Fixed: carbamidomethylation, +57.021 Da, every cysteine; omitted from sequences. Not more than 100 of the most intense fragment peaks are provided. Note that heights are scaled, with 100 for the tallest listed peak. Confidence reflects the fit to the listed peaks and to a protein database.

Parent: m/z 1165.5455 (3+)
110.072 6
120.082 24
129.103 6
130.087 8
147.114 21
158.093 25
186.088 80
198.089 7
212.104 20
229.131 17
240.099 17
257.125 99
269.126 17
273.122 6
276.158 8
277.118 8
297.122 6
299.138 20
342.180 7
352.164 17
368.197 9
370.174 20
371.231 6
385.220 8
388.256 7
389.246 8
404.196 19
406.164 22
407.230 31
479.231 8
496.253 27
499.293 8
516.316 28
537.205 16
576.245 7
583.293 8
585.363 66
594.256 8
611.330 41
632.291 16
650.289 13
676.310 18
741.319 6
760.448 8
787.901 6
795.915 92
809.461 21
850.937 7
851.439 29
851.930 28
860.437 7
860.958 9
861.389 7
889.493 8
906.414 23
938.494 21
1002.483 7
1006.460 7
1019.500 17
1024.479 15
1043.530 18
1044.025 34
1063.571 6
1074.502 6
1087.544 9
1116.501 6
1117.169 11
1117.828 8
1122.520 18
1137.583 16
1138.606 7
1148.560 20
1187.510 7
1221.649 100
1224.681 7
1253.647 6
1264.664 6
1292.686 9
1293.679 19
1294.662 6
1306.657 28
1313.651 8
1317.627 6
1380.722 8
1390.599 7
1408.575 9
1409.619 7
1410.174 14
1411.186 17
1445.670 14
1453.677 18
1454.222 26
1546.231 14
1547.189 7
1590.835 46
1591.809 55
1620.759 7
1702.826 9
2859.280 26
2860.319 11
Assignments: {"y1": 147.11, "y2": 276.16, "y3": 389.25, "y5": 585.36, "y7": 809.46, "y8": 938.49, "y11": 1221.65, "y11++": 611.33, "y12": 1292.69, "y15": 1590.84, "y15++": 795.92, "y16++": 860.44, "y20++": 1044.03, "y21++": 1087.54, "y26++": 1317.63, "y29++": 1410.17, "y30++": 1453.68, "y32++": 1546.23, "b2": 186.09, "b3": 257.13, "b4": 404.20, "b7": 676.31, "b10": 861.39, "b16": 1408.58, "y1-H2O": 129.10, "y1-NH3": 130.09, "y3-H2O": 371.23, "y16-NH3": 1702.83, "y16-H2O++": 851.44, "y16-NH3++": 851.93, "b3-NH3": 240.10, "a2": 158.09, "a3": 229.13, "int(PN)": 212.10, "int(PGN)": 269.13, "int(GQS)": 273.12, "int(NSP)": 299.14, "int(PGNV)": 368.20, "int(PNSA)": 370.17, "immonium H": 110.07, "immonium F": 120.08}
Possible sequences: {"NAAFGQSGGAGSDSNSPGNVQ(+0.98)PNSAPSVESHPVLEK": "85%", "NAAFGQSGGAGSDSNSPGN(+0.98)VQPNSAPSVESHPVLEK": "5%", "NAAFGQSGGAGSDSNSPGNVQPN(+0.98)SAPSVESHPVLEK": "5%"}
The doubt is over which residue is modified.
Modifications: deamidation on Q21
Theoretical neutral mass: 3493.5982 Da
Error: +4.7 ppm
Cleavages seen: 18 of 35
Order not shown by the fragments: N1-A2, G5-Q6, G8-A10, G11-N15, P17-V20, P22-S24, P26-V28, S30-H31, P32-V33

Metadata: Organism: Homo sapiens. Experimental condition: material: cell line; strain: A2780. Protease: trypsin. How were the ions fragmented? By HCD.